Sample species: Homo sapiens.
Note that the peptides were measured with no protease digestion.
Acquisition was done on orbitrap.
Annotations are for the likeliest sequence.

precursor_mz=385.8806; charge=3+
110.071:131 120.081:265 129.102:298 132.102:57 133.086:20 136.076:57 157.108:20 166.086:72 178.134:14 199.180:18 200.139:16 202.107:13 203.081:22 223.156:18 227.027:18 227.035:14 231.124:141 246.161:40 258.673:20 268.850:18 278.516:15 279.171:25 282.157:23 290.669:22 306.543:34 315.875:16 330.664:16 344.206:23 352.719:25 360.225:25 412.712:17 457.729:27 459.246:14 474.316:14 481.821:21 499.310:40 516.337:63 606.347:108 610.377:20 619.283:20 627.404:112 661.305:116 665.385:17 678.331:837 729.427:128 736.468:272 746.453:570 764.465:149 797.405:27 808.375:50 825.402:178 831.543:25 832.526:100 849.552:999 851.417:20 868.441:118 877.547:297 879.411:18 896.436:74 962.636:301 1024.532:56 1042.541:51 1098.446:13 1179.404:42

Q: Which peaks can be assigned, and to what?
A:
- 132.10: y1 +L
- 157.11: b2^2+ +RR
- 282.16: b4^2+ +YS
- 678.33: b5 +D
- 825.40: b6 +F
- 896.44: b7 +A
- 1024.53: b8 +K
- 459.25: b3-NH3
- 661.31: b5-NH3
- 330.66: b5-H2O^2+
- 808.38: b6-NH3
- 879.41: b7-NH3
- 797.41: a6
- 868.44: a7
- 120.08: imm. F
- 136.08: imm. Y

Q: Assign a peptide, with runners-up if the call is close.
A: RRYSDFAKL
Confidence: 0.99
Probably mixed in: RRSVKHILF [z=3] - y1 166.09, y2 279.17, b4 499.31, b5 627.40, b6 764.47, b7 877.55